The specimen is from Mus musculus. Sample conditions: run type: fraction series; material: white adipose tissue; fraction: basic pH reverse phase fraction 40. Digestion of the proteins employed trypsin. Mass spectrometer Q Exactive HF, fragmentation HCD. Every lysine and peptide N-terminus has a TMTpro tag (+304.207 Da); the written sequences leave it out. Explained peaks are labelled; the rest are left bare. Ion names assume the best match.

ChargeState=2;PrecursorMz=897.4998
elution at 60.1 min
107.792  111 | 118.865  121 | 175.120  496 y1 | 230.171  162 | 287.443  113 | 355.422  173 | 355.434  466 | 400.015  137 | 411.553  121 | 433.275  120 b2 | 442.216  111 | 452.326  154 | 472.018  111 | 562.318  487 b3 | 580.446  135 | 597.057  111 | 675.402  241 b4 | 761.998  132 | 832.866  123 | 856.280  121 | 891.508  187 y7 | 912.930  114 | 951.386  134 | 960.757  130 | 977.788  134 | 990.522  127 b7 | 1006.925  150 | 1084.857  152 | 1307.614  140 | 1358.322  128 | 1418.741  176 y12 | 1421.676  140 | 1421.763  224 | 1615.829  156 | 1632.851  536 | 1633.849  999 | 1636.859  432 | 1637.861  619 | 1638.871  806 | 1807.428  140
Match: AGELNNSFQQLLR (99%)
Modified residues: only the fixed ones
Calculated monoisotopic mass: 1792.9756 Da
Mass error: +5.2 ppm
Precursor neutral mass: 1792.985 Da
Order taken from the database: F8-L12